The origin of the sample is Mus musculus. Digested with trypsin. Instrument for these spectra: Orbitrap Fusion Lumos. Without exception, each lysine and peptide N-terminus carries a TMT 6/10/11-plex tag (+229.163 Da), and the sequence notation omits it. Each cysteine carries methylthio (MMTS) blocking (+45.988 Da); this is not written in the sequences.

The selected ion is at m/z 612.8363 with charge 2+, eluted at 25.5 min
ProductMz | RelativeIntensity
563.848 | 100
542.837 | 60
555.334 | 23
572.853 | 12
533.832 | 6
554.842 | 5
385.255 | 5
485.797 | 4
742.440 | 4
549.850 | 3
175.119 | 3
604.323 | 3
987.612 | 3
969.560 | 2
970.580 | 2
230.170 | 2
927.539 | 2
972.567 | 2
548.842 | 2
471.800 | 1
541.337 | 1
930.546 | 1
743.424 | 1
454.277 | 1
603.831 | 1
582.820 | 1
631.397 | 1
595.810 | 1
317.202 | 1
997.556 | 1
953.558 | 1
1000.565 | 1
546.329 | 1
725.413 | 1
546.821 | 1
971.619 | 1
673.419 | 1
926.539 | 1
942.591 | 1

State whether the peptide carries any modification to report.
Yes, list phosphorylation on S5.

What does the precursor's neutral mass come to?
1223.658 Da, found by subtracting 1.00728 from the m/z and multiplying the difference by 2.

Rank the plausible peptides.
SLSRS(ph)PIR (confidence 0.98)

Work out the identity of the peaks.
175.119 (y1), 385.255 (y3), 317.202 (b1), 673.419 (b4), 454.277 (y4-98), 742.440 (b5-98), 563.848 (parent-98(2+)), 603.831 (parent-18(2+)), 604.323 (parent-17(2+)), 230.170 (cleaved tag)

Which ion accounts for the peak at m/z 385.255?
At m/z 385.255 the ion is y3, which denotes the last 3 residues (PIR), charge 1+.